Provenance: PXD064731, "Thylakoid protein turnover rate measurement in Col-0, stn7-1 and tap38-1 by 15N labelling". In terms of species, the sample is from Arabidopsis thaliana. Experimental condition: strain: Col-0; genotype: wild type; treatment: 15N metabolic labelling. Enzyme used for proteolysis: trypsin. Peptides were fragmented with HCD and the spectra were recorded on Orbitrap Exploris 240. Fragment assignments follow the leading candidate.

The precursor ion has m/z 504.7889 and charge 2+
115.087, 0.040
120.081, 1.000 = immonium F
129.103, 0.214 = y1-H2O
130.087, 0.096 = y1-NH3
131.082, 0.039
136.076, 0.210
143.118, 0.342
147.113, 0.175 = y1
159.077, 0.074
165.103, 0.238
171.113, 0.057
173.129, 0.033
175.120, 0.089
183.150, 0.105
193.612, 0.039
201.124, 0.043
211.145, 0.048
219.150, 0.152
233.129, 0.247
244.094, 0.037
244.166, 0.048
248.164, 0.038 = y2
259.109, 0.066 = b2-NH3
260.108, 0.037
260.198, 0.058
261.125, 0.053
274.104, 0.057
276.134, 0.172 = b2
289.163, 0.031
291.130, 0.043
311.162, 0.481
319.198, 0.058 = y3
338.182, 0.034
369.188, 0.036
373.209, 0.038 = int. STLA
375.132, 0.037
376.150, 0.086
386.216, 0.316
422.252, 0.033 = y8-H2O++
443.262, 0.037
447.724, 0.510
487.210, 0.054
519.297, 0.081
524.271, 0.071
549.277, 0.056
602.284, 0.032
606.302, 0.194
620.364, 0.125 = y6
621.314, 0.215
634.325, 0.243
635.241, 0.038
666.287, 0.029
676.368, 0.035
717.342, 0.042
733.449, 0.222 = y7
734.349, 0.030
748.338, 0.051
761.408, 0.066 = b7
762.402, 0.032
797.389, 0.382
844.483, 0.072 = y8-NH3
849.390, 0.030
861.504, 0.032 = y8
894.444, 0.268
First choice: FQISTLATK (prob. 99%)
Chemical formula: C46H77N11O14 | Calculated monoisotopic mass: 1007.5651 Da | Explained intensity: 30% | Stretches of unproven order: S4-L6
Probably co-isolated: IPYDMQLK, charge 2, m/z 504.27; its peaks: b2 211.145, y2 260.198, y4 519.297, y5 634.325, b6 748.338, y6 797.389, y7 894.444